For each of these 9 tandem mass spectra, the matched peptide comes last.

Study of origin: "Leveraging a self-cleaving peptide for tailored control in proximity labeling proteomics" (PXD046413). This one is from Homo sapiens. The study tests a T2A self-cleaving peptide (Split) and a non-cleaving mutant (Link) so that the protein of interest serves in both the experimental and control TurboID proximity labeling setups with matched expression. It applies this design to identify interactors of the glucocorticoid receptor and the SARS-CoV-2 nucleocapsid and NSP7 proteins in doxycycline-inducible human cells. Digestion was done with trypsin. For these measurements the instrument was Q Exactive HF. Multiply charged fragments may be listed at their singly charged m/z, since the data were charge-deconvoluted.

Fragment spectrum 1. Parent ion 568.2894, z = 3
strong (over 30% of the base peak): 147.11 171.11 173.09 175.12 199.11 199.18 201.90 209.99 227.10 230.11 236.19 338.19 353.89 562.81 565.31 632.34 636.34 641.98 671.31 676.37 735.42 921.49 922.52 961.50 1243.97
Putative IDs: {"THVADFAPEVAW(kyn)VTR": "85%"}
PTMs: oxidation to kynurenine on W12 | Calculated mass: 1701.8475 Da | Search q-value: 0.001 | Neutral mass: 1701.846 Da
Peak labels:
636.34	y5
735.42	y6
961.50	y8
175.12	y1
565.31	y4
338.19	b3
671.31	b6

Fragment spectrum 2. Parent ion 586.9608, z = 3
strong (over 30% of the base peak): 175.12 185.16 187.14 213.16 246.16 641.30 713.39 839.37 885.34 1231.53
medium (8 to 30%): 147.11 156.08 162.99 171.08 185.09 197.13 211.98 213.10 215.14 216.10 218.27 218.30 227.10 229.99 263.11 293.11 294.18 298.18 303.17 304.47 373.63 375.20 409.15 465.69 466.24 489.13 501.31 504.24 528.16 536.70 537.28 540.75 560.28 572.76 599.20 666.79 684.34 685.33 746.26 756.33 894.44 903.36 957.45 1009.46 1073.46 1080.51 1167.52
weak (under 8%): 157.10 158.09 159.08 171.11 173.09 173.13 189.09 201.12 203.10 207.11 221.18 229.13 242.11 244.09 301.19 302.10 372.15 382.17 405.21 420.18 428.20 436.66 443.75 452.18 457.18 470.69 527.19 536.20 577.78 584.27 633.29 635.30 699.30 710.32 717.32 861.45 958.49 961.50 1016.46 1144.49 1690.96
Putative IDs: {"IVLTTSAGIM(ox)DHEEAR": "99%"}
PTMs: oxidation on M10 | Calculated mass: 1757.8618 Da | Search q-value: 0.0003 | Neutral mass: 1757.861 Da | Specificity: one end was not made by the enzyme
Peak labels:
185.16	a2
213.16	b2
641.30	y5
175.12	y1
1231.53	y11
885.34	y7-H2O
246.16	y2
1009.46	y9-CH4SO
1073.46	y9
903.36	y7
756.33	y6
572.76	y10++
504.24	y4
666.79	y12++
540.75	y10-CH4SO++
375.20	y3
1080.51	y10-CH4SO
216.10	int SAG
158.09	y1-NH3
229.13	y2-NH3
717.32	y13++
1016.46	y8
420.18	y7-CH4SO++
1144.49	y10
452.18	y7++

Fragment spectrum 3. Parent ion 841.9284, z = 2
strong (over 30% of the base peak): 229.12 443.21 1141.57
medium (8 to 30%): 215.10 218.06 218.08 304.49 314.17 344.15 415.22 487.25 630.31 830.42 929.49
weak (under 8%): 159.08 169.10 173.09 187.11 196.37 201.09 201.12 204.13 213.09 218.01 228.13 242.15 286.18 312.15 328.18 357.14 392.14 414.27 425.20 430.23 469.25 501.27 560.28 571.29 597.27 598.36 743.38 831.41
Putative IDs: {"VDVEVPDVSLE(me)GPEGK": "90%"}
PTMs: methylation on E11 | Calculated mass: 1681.8410 Da | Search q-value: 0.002 | Neutral mass: 1681.842 Da
Peak labels:
1141.57	y11
443.21	b4
229.12	int VE
314.17	b3
344.15	int DVE
215.10	b2
487.25	y5
929.49	y9
630.31	y6
830.42	y8
415.22	a4
201.12	int SL
187.11	a2
213.09	int PD
328.18	int VEV
743.38	y7
173.09	int E(me)G-CO
425.20	b4-H2O
571.29	y11++
469.25	y5-H2O
430.23	y4
286.18	a3
312.15	int VPD
201.09	int E(me)G
204.13	y2

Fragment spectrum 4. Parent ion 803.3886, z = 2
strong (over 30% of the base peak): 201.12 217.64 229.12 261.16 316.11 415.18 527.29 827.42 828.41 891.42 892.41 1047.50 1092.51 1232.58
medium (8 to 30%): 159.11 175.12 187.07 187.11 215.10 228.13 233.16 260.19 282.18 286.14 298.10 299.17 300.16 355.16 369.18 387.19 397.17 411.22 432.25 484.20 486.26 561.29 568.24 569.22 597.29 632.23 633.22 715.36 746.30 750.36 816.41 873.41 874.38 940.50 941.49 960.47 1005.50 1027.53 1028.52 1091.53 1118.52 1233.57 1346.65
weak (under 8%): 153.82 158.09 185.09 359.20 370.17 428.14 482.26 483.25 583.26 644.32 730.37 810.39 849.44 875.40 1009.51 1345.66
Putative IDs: {"VEADVSLPSM(ox)Q(deam)GDLK": "95%"}
PTMs: oxidation on M10 and deamidation on Q11 | Calculated mass: 1604.7604 Da | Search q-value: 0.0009 | Neutral mass: 1604.763 Da
Peak labels:
229.12	b2
892.41	y8
828.41	y8-CH4SO
201.12	a2
415.18	b4
1092.51	y10
316.11	int EAD
1028.52	y10-CH4SO
633.22	int PSM(ox)Q(deam)GD
298.10	int EAD-H2O
387.19	a4
286.14	int ADV
432.25	y4
300.16	b3
397.17	b4-H2O
260.19	y2
941.49	y9-CH4SO
1005.50	y9
561.29	y5
644.32	y6-CH4SO

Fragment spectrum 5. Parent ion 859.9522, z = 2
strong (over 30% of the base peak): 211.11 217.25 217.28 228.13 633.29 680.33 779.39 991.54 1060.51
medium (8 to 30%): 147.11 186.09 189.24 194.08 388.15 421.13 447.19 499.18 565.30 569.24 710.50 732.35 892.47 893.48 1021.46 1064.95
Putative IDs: {"VQSDGQIVLVDDW(kyn)IK": "85%"}
PTMs: oxidation to kynurenine on W13 | Calculated mass: 1717.8887 Da | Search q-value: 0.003 | Neutral mass: 1717.890 Da
Peak labels:
228.13	b2
680.33	y5
991.54	y8
779.39	y6
211.11	b2-NH3
388.15	int QSDG
893.48	y7 13C
892.47	y7
565.30	y4
421.13	int DDW(kyn)
147.11	y1

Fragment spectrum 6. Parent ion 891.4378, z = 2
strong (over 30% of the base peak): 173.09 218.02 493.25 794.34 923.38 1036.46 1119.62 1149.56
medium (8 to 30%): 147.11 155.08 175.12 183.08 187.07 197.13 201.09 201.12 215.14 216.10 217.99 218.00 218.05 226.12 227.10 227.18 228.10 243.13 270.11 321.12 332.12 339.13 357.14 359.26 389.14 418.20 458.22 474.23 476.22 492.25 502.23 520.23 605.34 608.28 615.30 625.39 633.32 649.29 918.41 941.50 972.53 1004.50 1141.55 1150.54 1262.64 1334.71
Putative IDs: {"EGYGLLILEGEDW(kyn)QR": "90%"}
PTMs: oxidation to kynurenine on W13 | Calculated mass: 1780.8632 Da | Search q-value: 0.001 | Neutral mass: 1780.861 Da
Peak labels:
1036.46	y8
1149.56	y9
794.34	y6
493.25	y3
923.38	y7
175.12	y1
389.14	b4-H2O
1262.64	y10
502.23	b5-H2O
520.23	b5
608.28	y4
492.25	a5
615.30	b6-H2O
633.32	b6
476.22	y3-NH3
243.13	int LE
187.07	b2
332.12	b3-H2O
227.18	int LL
215.14	int LE-CO

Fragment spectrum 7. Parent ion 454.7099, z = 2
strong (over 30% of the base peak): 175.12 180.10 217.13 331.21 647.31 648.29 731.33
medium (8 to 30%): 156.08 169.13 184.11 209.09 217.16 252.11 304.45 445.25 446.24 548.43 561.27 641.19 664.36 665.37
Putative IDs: {"LM(ox)SDN(deam)GVR": "99%"}
PTMs: oxidation on M2 and deamidation on N5 | Calculated mass: 907.4069 Da | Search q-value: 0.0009 | Neutral mass: 907.405 Da
Peak labels:
648.29	y6
331.21	y3
731.33	y7-CH4SO
175.12	y1
446.24	y4
561.27	y5

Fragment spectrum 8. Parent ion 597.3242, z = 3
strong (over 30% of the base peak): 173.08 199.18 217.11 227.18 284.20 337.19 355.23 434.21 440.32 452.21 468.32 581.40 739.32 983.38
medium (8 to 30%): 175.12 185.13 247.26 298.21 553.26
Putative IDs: {"ILGILALIDEGETDW(kyn)K": "90%"}
PTMs: oxidation to kynurenine on W15 | Calculated mass: 1788.9509 Da | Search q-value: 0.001 | Neutral mass: 1788.951 Da
Peak labels:
739.32	y6
355.23	int GILA
581.40	b6
199.18	a2
337.19	y2
284.20	b3
227.18	b2
452.21	y3
553.26	y4
298.21	int ILA
185.13	int LA

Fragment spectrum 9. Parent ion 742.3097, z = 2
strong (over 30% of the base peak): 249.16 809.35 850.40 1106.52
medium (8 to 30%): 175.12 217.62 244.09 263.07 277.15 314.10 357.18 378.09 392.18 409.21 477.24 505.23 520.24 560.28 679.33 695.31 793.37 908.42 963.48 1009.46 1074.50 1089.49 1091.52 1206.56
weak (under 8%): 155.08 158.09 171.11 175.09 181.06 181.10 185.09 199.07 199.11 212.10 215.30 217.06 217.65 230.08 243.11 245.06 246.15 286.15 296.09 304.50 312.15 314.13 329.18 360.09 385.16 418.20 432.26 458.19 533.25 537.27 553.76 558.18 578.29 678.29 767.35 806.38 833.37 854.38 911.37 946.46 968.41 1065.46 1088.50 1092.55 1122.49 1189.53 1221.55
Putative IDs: {"M(ox)DDPTVNW(kyn)SNER": "90%"}
PTMs: oxidation on M1 and oxidation to kynurenine on W8 | Calculated mass: 1482.6045 Da | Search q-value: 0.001 | Neutral mass: 1482.605 Da
Peak labels:
1106.52	y9
809.35	y6
263.07	b2
175.12	y1
378.09	b3
908.42	y7
505.23	y4
1009.46	y8
314.10	b3-CH4SO
695.31	y5
1089.49	y9-NH3
199.07	b2-CH4SO
678.29	y5-NH3
1221.55	y10
1088.50	y9-H2O
245.06	b2-H2O
558.18	b5-H2O
286.15	y2-H2O
553.76	y9++
418.20	y3
360.09	b3-H2O
314.13	int DPT
158.09	y1-NH3